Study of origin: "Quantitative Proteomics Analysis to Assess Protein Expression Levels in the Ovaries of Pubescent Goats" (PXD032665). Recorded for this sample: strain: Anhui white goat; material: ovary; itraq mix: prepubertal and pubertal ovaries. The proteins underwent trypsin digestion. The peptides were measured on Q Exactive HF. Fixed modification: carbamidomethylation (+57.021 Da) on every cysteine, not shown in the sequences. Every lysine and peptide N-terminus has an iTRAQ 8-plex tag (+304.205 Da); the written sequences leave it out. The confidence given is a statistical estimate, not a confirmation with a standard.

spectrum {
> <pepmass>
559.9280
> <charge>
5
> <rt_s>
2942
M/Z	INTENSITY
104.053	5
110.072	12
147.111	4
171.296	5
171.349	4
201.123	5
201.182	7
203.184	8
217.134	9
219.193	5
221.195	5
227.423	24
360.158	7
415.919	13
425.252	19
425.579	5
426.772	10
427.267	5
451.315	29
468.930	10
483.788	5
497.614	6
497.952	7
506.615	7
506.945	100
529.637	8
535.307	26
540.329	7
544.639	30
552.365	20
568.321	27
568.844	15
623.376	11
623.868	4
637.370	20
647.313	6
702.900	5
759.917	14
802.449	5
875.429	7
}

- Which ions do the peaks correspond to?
  451.315 y1, 552.365 y2, 426.772 b2^2, 483.788 b4^2, 540.329 b5^2, 568.844 b6^2, 637.370 b7^2, 425.252 b7^3, 702.900 b8^2, 468.930 b8^3, 759.917 b9^2, 506.945 b9^3, 544.639 b10^3, 568.321 b11^3, 201.123 int(LS), 104.053 immonium M, 110.072 immonium H

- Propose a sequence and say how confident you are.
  {"KN(deam)GGLGHMNIALLSDLTK": 0.98}

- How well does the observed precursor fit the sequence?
  Expected m/z 559.9301; deviation -3.8 ppm.

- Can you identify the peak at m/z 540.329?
  The ion b5^2 accounts for m/z 540.329: the first 5 residues (KNGGL), charge 2+.

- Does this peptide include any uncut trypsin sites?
  1 skipped, after K1.

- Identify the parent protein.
  Thioredoxin-dependent peroxide reductase, mitochondrial (A0A8C2R6L9), residues 210 to 227 (shared; other genes: 4).